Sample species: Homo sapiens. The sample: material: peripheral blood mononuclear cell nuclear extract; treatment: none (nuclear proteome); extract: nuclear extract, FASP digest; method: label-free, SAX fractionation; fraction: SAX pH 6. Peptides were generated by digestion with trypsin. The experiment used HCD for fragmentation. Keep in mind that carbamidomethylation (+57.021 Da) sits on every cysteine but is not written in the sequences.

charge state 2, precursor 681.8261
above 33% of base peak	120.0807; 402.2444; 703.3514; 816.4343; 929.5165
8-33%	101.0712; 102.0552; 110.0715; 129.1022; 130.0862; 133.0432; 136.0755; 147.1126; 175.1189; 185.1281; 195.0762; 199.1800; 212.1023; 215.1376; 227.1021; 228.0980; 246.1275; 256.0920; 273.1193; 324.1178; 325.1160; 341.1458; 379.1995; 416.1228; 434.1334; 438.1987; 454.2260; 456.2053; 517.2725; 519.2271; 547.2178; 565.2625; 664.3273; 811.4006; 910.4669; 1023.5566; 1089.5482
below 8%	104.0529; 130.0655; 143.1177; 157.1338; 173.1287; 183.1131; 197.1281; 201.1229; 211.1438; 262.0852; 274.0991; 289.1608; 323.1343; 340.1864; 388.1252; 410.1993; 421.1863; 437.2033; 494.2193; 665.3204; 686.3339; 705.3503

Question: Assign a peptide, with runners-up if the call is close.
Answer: DGTCIIWDLNR [near certain, 99%]

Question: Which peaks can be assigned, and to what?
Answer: y1 at 175.1189 | y2 at 289.1608 | y3 at 402.2444 | y4 at 517.2725 | y5 at 703.3514 | y6 at 816.4343 | y7 at 929.5165 | y8 at 1089.5482 | b3 at 274.0991 | b4 at 434.1334 | b5 at 547.2178 | b3-H2O at 256.0920 | b4-H2O at 416.1228 | Imm-C(cam) at 133.0432

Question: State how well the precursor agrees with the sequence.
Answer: Since the calculated m/z is 681.8272, the error works out to -1.6 ppm.